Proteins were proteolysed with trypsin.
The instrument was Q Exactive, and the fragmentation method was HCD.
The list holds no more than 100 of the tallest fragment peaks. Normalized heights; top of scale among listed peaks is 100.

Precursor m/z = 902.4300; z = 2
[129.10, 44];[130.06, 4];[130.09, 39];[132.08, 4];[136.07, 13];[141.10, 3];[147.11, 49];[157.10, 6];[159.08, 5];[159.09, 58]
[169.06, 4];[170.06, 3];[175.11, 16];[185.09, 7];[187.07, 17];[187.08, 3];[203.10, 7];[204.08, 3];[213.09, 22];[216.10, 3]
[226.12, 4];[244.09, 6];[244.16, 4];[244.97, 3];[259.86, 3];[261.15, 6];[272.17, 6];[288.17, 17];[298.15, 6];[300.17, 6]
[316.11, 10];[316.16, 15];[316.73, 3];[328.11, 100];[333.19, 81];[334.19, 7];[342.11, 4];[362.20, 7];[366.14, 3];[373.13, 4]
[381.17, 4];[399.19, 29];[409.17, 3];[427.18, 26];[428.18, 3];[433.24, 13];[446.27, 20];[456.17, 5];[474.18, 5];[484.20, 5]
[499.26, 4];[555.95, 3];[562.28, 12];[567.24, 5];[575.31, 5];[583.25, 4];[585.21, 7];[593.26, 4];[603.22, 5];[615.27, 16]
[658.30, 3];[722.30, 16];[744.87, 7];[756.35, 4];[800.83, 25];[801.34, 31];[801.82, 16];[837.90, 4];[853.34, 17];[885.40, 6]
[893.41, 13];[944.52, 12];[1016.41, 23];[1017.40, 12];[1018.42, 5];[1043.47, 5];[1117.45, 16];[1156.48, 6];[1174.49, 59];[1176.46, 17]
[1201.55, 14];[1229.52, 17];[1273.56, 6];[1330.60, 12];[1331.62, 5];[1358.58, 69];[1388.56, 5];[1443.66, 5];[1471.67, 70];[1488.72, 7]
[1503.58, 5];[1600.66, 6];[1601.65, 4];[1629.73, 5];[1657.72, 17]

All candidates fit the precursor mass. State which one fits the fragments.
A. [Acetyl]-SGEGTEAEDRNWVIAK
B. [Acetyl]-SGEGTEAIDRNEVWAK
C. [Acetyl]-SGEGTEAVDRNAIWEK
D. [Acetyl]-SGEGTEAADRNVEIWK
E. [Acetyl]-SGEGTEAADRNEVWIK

D = [Acetyl]-SGEGTEAADRNVEIWK. Counting the matched b and y ions gives 10 for A, 10 for B, 13 for C, 19 for D and 14 for E.

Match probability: 0.99
Identified fragments:
333.19 → y2
1471.67 → b14
1358.58 → b13
159.09 → immonium W
147.11 → y1
129.10 → y1-18
130.09 → y1-17
1016.41 → b10
446.27 → y3
1229.52 → b12
187.07 → b2
1657.72 → b15
615.27 → b12(2+)
316.16 → y2-17
893.41 → precursor-18(2+)
944.52 → y7
316.11 → b3
1488.72 → y13
585.21 → b6-18
744.87 → y13(2+)
244.09 → int(GEG)
272.17 → int(IW-28)
300.17 → int(IW)
575.31 → y4
1629.73 → a15
456.17 → b5-18
474.18 → b5
159.08 → a2
1443.66 → a14
603.22 → b6
499.26 → int(RNVE)
373.13 → b4
837.90 → y15(2+)
169.06 → b2-18